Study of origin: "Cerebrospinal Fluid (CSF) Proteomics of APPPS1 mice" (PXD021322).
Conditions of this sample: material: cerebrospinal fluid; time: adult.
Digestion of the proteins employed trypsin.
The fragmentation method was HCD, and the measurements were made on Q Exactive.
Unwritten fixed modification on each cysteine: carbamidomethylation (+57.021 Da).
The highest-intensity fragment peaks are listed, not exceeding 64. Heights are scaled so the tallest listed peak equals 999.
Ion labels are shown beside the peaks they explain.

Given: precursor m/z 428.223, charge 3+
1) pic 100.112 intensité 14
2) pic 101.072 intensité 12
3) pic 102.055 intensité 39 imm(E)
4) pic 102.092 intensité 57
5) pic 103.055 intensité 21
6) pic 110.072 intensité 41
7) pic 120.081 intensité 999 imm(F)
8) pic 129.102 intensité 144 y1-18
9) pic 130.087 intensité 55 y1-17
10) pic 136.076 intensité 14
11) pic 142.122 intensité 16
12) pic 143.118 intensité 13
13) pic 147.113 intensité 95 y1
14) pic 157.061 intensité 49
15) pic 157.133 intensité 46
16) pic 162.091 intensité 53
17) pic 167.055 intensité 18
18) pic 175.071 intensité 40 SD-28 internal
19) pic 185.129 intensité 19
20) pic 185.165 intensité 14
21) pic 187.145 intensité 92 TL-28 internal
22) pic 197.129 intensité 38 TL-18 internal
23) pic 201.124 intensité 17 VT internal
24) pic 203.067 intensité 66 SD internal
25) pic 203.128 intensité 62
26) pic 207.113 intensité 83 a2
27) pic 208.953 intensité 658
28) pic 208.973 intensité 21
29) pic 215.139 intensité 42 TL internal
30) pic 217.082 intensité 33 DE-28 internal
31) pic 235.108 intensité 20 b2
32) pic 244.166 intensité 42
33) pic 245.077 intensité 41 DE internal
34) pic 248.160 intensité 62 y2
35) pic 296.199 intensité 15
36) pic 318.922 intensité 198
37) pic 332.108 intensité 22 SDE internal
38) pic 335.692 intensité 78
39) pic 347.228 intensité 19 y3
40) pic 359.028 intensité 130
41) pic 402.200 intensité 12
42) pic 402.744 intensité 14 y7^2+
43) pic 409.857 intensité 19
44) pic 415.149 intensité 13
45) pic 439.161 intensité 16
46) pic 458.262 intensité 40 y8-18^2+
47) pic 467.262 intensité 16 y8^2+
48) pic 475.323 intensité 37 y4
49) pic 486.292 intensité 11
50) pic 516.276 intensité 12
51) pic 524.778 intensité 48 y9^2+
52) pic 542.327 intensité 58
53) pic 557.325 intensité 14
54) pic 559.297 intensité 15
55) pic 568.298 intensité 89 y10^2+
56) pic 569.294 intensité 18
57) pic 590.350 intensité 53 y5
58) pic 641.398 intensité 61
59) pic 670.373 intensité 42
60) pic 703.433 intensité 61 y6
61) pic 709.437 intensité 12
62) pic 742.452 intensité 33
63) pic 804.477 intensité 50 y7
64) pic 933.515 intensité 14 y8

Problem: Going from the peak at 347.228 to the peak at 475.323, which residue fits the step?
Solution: Here the gap is 128.095, a match for lysine (K) with its residue mass of 128.095.

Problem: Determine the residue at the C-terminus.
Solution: Lysine, written K.

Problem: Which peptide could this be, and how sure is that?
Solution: FSDETLDKVTK (99%)

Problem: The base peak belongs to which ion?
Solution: The ion imm(F) accounts for m/z 120.081: the immonium ion of phenylalanine.

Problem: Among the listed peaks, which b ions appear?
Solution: b2.

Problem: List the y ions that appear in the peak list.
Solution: y1, y2, y3, y4, y5, y6, y7, y8, y9 and y10.